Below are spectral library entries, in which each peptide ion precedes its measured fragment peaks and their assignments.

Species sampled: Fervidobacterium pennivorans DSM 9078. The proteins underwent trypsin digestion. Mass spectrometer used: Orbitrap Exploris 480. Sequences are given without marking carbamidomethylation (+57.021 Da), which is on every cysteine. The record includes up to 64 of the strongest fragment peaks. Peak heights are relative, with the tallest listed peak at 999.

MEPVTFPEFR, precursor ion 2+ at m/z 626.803
120.080: 435 <immonium F>
129.065: 101
129.102: 703
130.086: 98
136.075: 470
143.117: 83
147.112: 167
159.091: 131
169.133: 731
172.071: 118
173.091: 155
175.087: 83
175.118: 253 <y1>
183.148: 174
185.164: 127
188.073: 173
197.128: 359
199.107: 74
199.179: 175
201.121: 73
203.120: 105
213.160: 85
226.552: 183
227.100: 104
227.175: 114
231.115: 86
233.094: 298 <a2>
248.160: 118
249.159: 97
261.089: 188 <b2>
273.133: 201
291.133: 87
298.175: 129 <internal-PVT>
301.113: 160
322.186: 172 <y2>
326.170: 128 <internal-EPV>
358.137: 97 <b3>
496.762: 95 <y8^2>
505.256: 91
531.253: 82 <y4-NH3>
534.249: 73
545.304: 83
548.281: 353 <y4>
608.337: 126
675.357: 115
695.348: 269 <y5>
697.310: 131
763.432: 145
764.433: 166
784.414: 81
785.421: 88
796.394: 999 <y6>
804.402: 82
854.472: 211
879.457: 81
883.485: 81
884.488: 101
895.465: 273 <y7>
921.460: 114
932.456: 129
952.452: 310
992.515: 634 <y8>
1020.600: 83
1089.596: 122
Assignment confidence: very high, 99%

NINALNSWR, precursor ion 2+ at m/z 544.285
120.081: 170
129.102: 206
130.086: 56
136.075: 117
141.102: 118
143.118: 31
147.112: 61
155.118: 183
156.077: 26
158.092: 72 <y1-NH3>
159.092: 58 <immonium W>
175.119: 218 <y1>
177.102: 58
183.112: 166
183.149: 37
186.087: 50 <internal-NA>
197.129: 34
199.180: 27
200.139: 999 <a2>
201.123: 65
205.096: 51
207.113: 49
211.107: 31 <b2-NH3>
218.149: 35
226.118: 31
226.560: 206
227.176: 38
228.134: 240 <b2>
231.098: 55
246.128: 94
255.145: 441
272.171: 118
274.121: 76
288.201: 29
299.172: 34 <internal-INA>
308.125: 32
325.150: 28 <b3-NH3>
342.176: 54 <b3>
343.704: 62
361.198: 35 <y2>
413.212: 32 <b4>
448.228: 72 <y3>
454.272: 33
482.255: 28
527.273: 55
528.263: 98
531.274: 44
562.273: 175 <y4>
614.326: 62
616.337: 52
663.862: 58
675.355: 199 <y5>
687.425: 37
729.371: 29 <y6-NH3>
745.378: 51
746.391: 211 <y6>
756.385: 39
760.404: 41
761.426: 33
843.410: 126 <y7-NH3>
860.436: 963 <y7>
871.399: 63
983.505: 172
984.496: 110
Assignment confidence: very high, 99%

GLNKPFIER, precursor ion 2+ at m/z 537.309
120.081: 87 <immonium F>
129.102: 394
133.061: 54
136.076: 67
143.118: 325 <a2>
145.061: 26
147.113: 48
157.061: 28
157.097: 74
159.113: 24
171.113: 125 <b2>
171.150: 34
175.119: 210 <y1>
184.109: 27
189.087: 116
198.123: 41 <b4-H2O^2>
207.094: 57
209.092: 69
225.134: 31
226.119: 295
226.536: 76
226.568: 103
233.131: 30
243.145: 138 <internal-NK>
244.128: 67
246.155: 37
258.109: 110
260.196: 26
276.119: 30
285.156: 68 <b3>
294.130: 25
295.140: 30
297.119: 28
299.063: 25
304.165: 33 <y2>
313.151: 84
315.129: 45
345.140: 62
386.207: 30
395.237: 42 <y6^2>
396.181: 67
400.222: 24 <y3-NH3>
402.163: 28
414.198: 89
430.225: 36
432.211: 29
448.231: 60
452.258: 27 <y7^2>
483.219: 37
501.230: 91
519.242: 54
522.317: 72
528.799: 47 <p-NH3^2>
547.296: 26 <y4-NH3>
564.316: 46 <y4>
644.339: 29 <y5-NH3>
661.366: 999 <y5>
704.332: 47
773.367: 26
789.458: 102 <y6>
790.442: 32
791.392: 25
886.481: 42 <y7-NH3>
903.503: 138 <y7>
Assignment confidence: very high, 99%

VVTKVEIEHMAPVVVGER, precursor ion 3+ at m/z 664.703
120.081: 729
129.102: 595
130.086: 320
136.076: 999
147.113: 544
171.149: 353 <a2>
175.119: 115 <y1>
199.144: 156 <b2>
199.180: 113
200.139: 81
226.543: 65
227.175: 82
230.150: 111
276.172: 52
283.143: 49
294.181: 422
378.225: 46 <y7^2>
456.273: 57
457.244: 96
460.251: 44 <y4>
517.245: 59
518.298: 174 <b9^2>
547.792: 50 <y10^2>
549.282: 67
559.319: 71 <y5>
571.297: 297
619.335: 44 <b11^2>
655.322: 156
656.311: 52
658.393: 47 <y6>
685.342: 137
700.389: 44
712.342: 100
728.384: 61
733.378: 51 <y13^2>
739.336: 52
755.441: 545 <y7>
756.377: 312
782.913: 81 <y14^2>
783.402: 147
826.478: 341 <y8>
837.448: 60
842.428: 57
846.960: 53 <y15^2>
853.388: 68
870.421: 730
877.454: 77
897.485: 154 <y16^2>
898.509: 177
899.525: 52
941.448: 104
957.520: 211 <y9>
988.466: 45
1005.489: 410
1016.454: 50
1033.484: 525
1039.522: 54
1040.518: 132
1094.579: 95 <y10>
1104.520: 107
1152.558: 200
1180.554: 223
1198.564: 53
1223.623: 64 <y11>
Assignment confidence: very high, 99%